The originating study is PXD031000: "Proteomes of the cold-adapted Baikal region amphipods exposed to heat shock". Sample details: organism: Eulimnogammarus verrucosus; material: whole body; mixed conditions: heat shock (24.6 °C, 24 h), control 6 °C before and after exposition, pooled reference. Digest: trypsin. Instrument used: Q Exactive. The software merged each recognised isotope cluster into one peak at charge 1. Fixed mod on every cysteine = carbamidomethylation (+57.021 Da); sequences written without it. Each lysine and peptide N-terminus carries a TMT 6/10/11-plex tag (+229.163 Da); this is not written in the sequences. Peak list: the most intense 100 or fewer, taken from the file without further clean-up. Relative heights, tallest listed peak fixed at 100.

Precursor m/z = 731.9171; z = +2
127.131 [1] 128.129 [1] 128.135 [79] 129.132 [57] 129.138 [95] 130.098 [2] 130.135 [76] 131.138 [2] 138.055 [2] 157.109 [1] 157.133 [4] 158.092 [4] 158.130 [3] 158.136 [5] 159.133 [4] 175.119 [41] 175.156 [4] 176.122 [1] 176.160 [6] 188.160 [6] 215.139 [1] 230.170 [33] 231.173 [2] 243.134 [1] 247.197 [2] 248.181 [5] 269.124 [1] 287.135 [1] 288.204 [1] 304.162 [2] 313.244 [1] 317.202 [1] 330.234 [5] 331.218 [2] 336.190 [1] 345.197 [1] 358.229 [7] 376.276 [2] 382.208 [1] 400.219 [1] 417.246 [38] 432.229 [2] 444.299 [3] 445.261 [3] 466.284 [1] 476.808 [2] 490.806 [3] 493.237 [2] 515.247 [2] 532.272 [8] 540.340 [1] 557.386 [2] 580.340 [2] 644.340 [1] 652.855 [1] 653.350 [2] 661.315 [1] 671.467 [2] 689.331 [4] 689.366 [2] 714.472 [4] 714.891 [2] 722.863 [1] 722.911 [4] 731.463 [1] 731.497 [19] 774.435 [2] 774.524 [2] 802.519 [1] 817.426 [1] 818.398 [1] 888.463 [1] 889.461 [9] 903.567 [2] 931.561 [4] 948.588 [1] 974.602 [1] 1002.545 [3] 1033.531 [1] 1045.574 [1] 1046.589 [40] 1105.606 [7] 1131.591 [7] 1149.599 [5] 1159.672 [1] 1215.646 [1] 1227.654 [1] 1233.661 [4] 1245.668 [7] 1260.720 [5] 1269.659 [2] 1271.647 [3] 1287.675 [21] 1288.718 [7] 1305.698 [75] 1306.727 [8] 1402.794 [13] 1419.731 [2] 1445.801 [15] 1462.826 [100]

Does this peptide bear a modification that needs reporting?
No modification to report.

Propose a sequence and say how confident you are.
#1 QSKEDLER	0.99

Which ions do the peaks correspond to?
- reporter, 127.131
- reporter, 128.129
- reporter, 128.135
- reporter, 129.132
- reporter, 129.138
- reporter, 130.135
- reporter, 131.138
- y1-H2O, 157.109
- y1-NH3, 158.092
- y1, 175.119
- y1 iso1, 176.122
- cleaved tag, 230.170
- cleaved tag iso1, 231.173
- y2-NH3, 287.135
- y2, 304.162
- a1, 330.234
- b1, 358.229
- y3-NH3, 400.219
- y3, 417.246
- b2, 445.261
- b4++, 466.284
- y4-NH3, 515.247
- y4, 532.272
- b6++, 580.340
- y5, 661.315
- internal SKED, 689.366
- prec-H2O++, 722.911
- a3, 774.524
- b3, 802.519
- a4, 903.567
- b4, 931.561
- b5, 1046.589
- y7, 1105.606
- b6, 1159.672
- a7, 1260.720
- b7, 1288.718
- prec, 1462.826

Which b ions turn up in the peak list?
b1, b2, b3, b4, b5, b6 and b7.

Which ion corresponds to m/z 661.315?
m/z 661.315 is identified as y5, representing the last 5 residues (EDLER), charge 1+.

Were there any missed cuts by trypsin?
The chain stayed uncut after K3, which makes 1.

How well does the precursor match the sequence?
Using the theoretical m/z of 731.9169, one obtains an error of +0.2 ppm.